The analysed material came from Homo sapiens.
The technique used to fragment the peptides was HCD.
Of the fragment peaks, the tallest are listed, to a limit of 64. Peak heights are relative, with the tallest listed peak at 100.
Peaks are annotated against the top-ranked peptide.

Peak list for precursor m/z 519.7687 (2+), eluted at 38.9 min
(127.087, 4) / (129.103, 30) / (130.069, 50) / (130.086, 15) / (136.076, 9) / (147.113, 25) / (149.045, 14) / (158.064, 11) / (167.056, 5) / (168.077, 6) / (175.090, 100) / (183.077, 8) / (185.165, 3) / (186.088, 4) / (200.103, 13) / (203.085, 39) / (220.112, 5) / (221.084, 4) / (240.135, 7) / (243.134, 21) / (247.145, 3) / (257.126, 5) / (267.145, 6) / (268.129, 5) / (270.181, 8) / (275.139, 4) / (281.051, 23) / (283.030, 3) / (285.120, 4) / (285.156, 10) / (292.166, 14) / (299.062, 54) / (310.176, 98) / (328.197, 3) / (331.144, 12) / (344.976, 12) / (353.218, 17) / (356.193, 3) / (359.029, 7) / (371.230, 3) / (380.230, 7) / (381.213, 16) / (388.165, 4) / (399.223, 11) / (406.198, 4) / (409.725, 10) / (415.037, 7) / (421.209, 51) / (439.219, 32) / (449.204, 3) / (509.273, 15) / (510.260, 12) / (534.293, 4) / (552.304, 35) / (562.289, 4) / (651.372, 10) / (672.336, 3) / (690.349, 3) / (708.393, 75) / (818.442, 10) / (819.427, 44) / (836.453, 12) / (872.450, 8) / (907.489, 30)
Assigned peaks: 147.113 y1; 310.176 y2; 439.219 y3; 552.304 y4; 651.372 y5; 708.393 y6; 836.453 y7; 907.489 y8; 203.085 b2; 331.144 b3; 388.165 b4; 129.103 y1-H2O; 130.086 y1-NH3; 292.166 y2-H2O; 421.209 y3-H2O; 534.293 y4-H2O; 818.442 y7-H2O; 819.427 y7-NH3; 409.725 y7-H2O^2; 175.090 a2; 186.088 QG internal; 200.103 AQ internal; 243.134 LE internal; 257.126 AQG internal; 270.181 GVL internal; 285.156 QGV internal; 356.193 AQGV internal; 399.223 GVLE internal; 406.198 LEY internal; 136.076 immonium Y
Best hit: MAQGVLEYK
Match confidence: 50%
Next best: MAQGVIEYK (50%)
The I/L forms fit the peaks equally well.
Precursor neutral mass: 1037.523 Da